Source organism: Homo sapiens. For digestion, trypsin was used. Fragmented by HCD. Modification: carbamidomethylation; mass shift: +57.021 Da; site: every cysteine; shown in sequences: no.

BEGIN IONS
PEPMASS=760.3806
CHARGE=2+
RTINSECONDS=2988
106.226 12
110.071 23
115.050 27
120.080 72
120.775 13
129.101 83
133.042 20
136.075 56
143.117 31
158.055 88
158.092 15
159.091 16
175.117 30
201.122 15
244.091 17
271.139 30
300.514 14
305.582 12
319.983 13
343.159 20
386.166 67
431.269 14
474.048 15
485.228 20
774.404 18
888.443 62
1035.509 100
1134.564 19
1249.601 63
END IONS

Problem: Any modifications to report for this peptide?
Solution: Yes, the peptide bears carbamylation on the N-terminus.

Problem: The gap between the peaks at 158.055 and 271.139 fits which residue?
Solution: Here the gap is 113.084, a match for leucine or isoleucine (L/I) with its residue mass of 113.084.

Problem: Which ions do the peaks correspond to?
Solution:
175.12 y1
431.27 y3
774.40 y6
888.44 y7
1035.51 y8
1134.56 y9
1249.60 y10
158.06 b1
271.14 b2
386.17 b3
485.23 b4
158.09 y1-NH3
244.09 internal-DQ
343.16 internal-NVE
120.08 Imm-F

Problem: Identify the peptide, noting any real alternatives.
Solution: [Carbamyl]-NIDVFNVEDQKR
Confidence: 0.99

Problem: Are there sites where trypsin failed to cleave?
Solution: The peptide has 1, after K11.

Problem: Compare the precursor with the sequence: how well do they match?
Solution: The error is +2.6 ppm, given a calculated m/z of 760.3786.